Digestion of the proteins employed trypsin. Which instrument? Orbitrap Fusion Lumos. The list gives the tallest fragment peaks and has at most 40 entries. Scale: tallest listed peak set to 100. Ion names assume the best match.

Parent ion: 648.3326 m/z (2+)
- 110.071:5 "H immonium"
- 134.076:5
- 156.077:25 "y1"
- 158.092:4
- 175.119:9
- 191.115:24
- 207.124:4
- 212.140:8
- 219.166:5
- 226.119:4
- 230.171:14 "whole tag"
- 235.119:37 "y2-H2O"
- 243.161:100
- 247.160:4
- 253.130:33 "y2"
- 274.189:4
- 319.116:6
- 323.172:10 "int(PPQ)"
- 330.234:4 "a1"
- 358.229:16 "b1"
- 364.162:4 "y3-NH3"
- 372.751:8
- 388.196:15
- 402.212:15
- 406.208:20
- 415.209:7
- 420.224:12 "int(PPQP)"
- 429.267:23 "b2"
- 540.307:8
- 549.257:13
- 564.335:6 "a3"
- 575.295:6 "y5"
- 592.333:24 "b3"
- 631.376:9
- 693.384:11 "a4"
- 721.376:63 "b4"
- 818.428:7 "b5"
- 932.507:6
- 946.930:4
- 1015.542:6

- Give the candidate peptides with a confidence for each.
  [TMT6plex]-QAYEPPQPH [99%]

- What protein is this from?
  Thyroid hormone receptor interactor 6 (TRIP6, A0A8C0YVX9), residues 121 to 129.